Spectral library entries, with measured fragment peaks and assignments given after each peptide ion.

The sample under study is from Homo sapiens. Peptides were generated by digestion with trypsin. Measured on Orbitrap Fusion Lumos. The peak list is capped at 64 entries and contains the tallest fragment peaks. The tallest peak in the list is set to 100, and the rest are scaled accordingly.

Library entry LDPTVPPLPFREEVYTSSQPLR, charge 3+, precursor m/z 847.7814
171.113 3 PT-28 internal
173.129 1
175.119 3 y1
178.195 2
181.097 17 PT-18 internal
183.113 2
183.149 2 PL-28 internal
199.108 7 PT internal
201.123 2 a2
211.144 1 PL internal
216.134 1
229.118 2 b2
270.181 1
280.166 9
296.124 4 DPT-18 internal
298.177 3 a3
308.197 2 PPL internal
314.136 1 DPT internal
368.231 2 y3-17
385.257 2 y3
395.194 2
409.209 7 b4-18
419.241 4
427.220 2 b4
480.281 1
508.278 7 b5-18
526.288 6 b5
571.320 4
600.347 1 y5
672.692 11
687.379 2 y6
788.427 2 y7
854.938 7 y14^2+
911.477 2 y15^2+
951.500 4
960.007 13 y16^2+
966.504 1
976.473 1
987.024 2
999.529 3 y17-18^2+
1000.022 10 y17-17^2+
1008.532 100 y17^2+
1050.559 2 y9
1058.067 5 y18^2+
1098.581 1
1108.590 2 y19^2+
1113.585 1
1125.604 1
1157.117 5 y20^2+
1179.597 1 y10
1631.833 1
1691.825 1
1692.858 1
1842.938 1
Assignment confidence: 99%

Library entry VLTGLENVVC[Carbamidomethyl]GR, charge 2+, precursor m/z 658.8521
119.081 15
120.080 25
129.102 12
136.075 17
147.113 14
155.081 10
159.092 10
175.118 21 y1
183.076 10
185.165 55 a2
195.076 8
197.128 8 LT-18 internal
213.159 44 b2
215.139 15 LT internal
217.081 16
228.134 14
230.113 26
232.140 11 y2
242.151 9
243.135 12 LE internal
244.165 9
245.077 27
254.151 8 LTG-18 internal
272.161 14 LTG internal
303.179 18
314.208 10 b3
317.218 13
342.178 25
345.223 8
353.222 8 b4-18
371.229 11 b4
392.173 21 y3
399.167 8
457.217 8
491.242 53 y4
510.290 8
510.751 13
559.278 56
590.311 26 y5
597.297 8
618.323 13
630.376 46
641.355 19
642.341 11
649.854 9 parent-18^2+
682.383 9
704.355 57 y6
705.345 11
755.379 12
756.377 14
772.377 10
815.392 11 y7-18
831.432 23
833.401 82 y7
869.468 9
945.510 8
946.490 22 y8
960.473 26
1003.504 64 y9
1020.495 14
1073.557 10
1075.519 9
1104.555 100 y10
1117.554 17
Assignment confidence: 99%